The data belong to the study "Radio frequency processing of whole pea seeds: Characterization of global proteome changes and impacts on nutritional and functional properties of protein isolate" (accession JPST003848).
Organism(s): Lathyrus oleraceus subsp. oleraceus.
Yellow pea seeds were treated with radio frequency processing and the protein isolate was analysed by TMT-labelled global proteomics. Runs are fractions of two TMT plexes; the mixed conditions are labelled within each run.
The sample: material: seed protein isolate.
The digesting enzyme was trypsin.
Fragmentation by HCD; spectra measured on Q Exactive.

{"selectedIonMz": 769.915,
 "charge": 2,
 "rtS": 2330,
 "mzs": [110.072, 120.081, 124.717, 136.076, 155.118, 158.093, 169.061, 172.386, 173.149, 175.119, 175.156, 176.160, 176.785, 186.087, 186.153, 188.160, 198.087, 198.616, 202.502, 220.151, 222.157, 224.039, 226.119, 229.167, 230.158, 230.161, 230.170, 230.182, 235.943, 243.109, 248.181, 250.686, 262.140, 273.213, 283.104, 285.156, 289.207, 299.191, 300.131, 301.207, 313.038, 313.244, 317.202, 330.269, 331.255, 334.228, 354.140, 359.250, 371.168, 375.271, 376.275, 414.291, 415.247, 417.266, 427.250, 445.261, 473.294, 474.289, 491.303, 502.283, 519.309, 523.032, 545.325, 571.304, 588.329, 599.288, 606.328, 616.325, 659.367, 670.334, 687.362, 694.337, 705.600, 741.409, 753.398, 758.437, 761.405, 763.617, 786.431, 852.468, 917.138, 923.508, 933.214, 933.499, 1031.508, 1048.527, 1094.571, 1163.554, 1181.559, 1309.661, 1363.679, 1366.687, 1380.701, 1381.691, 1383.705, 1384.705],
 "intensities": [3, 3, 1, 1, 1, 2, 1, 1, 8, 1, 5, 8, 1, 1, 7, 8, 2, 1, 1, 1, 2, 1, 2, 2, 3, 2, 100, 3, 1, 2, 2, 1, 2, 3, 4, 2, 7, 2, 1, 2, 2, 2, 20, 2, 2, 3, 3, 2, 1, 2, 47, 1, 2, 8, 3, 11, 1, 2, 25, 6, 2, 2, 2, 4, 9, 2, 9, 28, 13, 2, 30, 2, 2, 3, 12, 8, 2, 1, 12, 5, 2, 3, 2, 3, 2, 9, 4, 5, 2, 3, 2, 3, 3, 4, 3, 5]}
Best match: [TMT6plex]-SQGNAVFDDK[TMT6plex] (99%)
Monoisotopic mass: 1537.8142 Da | Matched intensity: 72% | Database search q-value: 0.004 | Protein: Cupin type-1 domain-containing protein (KIW84_061704, A0A9D4W4Y0) | Location: 481-490 | Species: Pisum sativum | Specificity: one end was not made by the enzyme
Labelled peaks: 120.081 (F immonium), 158.093 (internal QG-CO), 186.087 (internal QG), 230.170 (intact tag), 243.109 (internal GNA), 285.156 (internal NAV), 289.207 (a1+), 300.131 (internal QGN), 317.202 (b1+), 359.250 (y1-NH3+), 371.168 (internal QGNA), 376.275 (y1+), 417.266 (a2+), 427.250 (b2-H2O+), 445.261 (b2+), 473.294 (y2-H2O+), 474.289 (a3+), 491.303 (y2+), 502.283 (b3+), 588.329 (a4+), 606.328 (y3+), 616.325 (b4+), 659.367 (a5+), 670.334 (b5-NH3+), 687.362 (b5+), 753.398 (y4+), 758.437 (a6+), 761.405 (p-NH3++), 786.431 (b6+), 852.468 (y5+), 923.508 (y6+), 933.499 (b7+), 1031.508 (b8-NH3+), 1048.527 (b8+), 1094.571 (y8+), 1163.554 (b9+)